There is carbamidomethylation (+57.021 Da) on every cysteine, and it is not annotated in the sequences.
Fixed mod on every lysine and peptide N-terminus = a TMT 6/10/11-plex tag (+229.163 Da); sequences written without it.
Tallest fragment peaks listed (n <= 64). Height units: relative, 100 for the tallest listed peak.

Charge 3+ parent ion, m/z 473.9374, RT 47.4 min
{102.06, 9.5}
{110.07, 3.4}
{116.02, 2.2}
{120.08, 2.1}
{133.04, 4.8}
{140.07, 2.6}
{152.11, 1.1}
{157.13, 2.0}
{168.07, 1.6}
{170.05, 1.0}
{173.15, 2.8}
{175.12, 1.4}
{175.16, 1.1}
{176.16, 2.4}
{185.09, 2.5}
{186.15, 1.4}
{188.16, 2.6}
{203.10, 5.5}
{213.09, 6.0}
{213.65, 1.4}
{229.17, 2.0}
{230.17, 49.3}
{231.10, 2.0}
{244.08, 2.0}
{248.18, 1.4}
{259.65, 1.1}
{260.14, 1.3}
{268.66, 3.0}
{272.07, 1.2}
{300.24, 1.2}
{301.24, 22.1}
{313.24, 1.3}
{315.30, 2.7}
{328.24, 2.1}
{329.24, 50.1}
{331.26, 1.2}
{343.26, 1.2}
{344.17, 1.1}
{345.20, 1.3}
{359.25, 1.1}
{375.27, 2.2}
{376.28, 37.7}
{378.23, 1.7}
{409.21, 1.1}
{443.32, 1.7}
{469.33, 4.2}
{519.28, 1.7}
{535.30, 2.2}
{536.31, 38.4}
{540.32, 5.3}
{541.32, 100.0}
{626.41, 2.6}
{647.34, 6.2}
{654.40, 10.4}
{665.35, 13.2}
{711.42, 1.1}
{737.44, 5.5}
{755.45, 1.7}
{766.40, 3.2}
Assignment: VPDITECK (confidence 99%)
Molecular formula: C56[13C]8H108N12[15N]2O19S
Calculated monoisotopic mass: 1418.7845 Da
Precursor error: +4.1 ppm
Matched intensity: 85%
From protein: NADH dehydrogenase [ubiquinone] 1 beta subcomplex subunit 10 (Ndufb10, Q9DCS9)
Fragment assignments: {"102.06": "Imm-E", "133.04": "Imm-C(cam)", "185.09": "internal-PD-CO", "203.10": "internal-TE-CO", "213.09": "internal-PD", "230.17": "whole tag", "231.10": "internal-TE", "260.14": "y2-NH3++", "268.66": "y2++", "301.24": "a1", "329.24": "b1", "359.25": "y1-NH3", "376.28": "y1", "519.28": "y2-NH3", "536.31": "y2", "541.32": "b3", "626.41": "a4", "647.34": "y3-H2O", "654.40": "b4", "665.35": "y3", "737.44": "b5-H2O", "755.45": "b5", "766.40": "y4"}

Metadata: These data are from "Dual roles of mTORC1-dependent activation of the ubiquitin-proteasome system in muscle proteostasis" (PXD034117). Species of origin: Mus musculus. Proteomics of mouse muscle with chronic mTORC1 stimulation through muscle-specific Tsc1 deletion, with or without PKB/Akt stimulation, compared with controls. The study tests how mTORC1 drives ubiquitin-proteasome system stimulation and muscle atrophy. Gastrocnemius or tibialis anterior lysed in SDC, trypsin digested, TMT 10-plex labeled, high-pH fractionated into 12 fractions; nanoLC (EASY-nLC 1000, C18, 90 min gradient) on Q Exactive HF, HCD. The sample: material: skeletal muscle. Digestion of the proteins employed trypsin. Instrument | Q Exactive HF.